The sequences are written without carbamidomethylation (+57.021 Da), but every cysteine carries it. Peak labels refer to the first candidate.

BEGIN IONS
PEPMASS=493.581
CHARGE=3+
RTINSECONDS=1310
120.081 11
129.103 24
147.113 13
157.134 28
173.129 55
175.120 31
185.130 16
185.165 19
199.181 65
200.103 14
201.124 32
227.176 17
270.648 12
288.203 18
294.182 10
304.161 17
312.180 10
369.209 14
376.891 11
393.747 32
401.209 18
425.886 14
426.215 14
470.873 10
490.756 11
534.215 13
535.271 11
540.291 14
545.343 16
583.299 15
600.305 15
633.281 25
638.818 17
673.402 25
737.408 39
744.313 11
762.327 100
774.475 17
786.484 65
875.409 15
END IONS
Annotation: 175.120 (y1 +R) | 288.203 (y2 +L) | 540.291 (y4 +HN(deam)) | 270.648 (y4 2+)
Likeliest peptide: SGGASHSELIHN(deam)LR
Conf.: 35%
Close rivals: anything else (65%)

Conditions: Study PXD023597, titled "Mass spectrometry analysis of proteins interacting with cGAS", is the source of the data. The sample analysed here came from Homo sapiens. Experimental condition: strain: HEK293A; material: cell lysate immunoprecipitate; extract: S-protein agarose pull-down, SDS-PAGE gel slices, trypsin digest. Digestion of the proteins employed trypsin. Recorded with HCD fragmentation (instrument: LTQ Orbitrap Elite).